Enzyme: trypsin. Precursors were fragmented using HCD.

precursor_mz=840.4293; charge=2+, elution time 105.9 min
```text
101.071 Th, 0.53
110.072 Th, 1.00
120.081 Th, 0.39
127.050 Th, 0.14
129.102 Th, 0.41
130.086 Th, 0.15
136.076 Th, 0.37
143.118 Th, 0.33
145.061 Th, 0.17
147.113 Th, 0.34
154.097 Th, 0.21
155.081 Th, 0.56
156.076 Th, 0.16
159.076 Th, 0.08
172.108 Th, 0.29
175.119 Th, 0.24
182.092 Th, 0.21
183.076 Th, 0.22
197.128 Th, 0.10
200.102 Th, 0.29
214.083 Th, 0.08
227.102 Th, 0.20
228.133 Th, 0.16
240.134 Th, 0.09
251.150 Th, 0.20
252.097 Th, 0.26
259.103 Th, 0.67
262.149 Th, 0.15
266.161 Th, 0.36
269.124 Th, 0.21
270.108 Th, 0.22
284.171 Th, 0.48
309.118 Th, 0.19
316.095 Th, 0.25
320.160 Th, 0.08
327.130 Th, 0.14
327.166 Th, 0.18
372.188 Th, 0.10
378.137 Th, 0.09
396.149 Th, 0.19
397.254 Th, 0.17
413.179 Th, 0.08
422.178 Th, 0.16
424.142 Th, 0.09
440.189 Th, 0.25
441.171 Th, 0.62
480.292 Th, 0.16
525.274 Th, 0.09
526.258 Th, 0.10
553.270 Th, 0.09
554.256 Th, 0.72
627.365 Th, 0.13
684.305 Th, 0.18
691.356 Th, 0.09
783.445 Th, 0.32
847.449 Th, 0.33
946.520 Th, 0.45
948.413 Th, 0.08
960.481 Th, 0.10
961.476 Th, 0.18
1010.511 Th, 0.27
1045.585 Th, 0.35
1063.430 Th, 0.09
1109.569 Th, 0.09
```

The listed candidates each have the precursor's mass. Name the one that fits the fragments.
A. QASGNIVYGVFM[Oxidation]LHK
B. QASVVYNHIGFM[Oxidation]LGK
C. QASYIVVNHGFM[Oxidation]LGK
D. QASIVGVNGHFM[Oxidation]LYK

A fits best.

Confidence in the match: secure, 99%
Marked peaks: y1 = 147.113; y2 = 284.171; y3 = 397.254; y5 = 691.356; y7 = 847.449; y8 = 1010.511; y9 = 1109.569; b2 = 200.102; y1-H2O = 129.102; y1-NH3 = 130.086; y2-H2O = 266.161; y4-CH4SO = 480.292; y7-CH4SO = 783.445; y9-CH4SO = 1045.585; b2-H2O = 182.092; b2-NH3 = 183.076; b3-H2O = 269.124; b3-NH3 = 270.108; b4-NH3 = 327.130; b5-H2O = 440.189; b5-NH3 = 441.171; b6-H2O = 553.270; b6-NH3 = 554.256; a1 = 101.071; a2 = 172.108; internal SG-H2O = 127.050; internal SG = 145.061; internal AS = 159.076; internal NI = 228.133; internal LH = 251.150; internal SGN = 259.103; internal VYG = 320.160; internal SGNI = 372.188; imm. H = 110.072; imm. F = 120.081; imm. Y = 136.076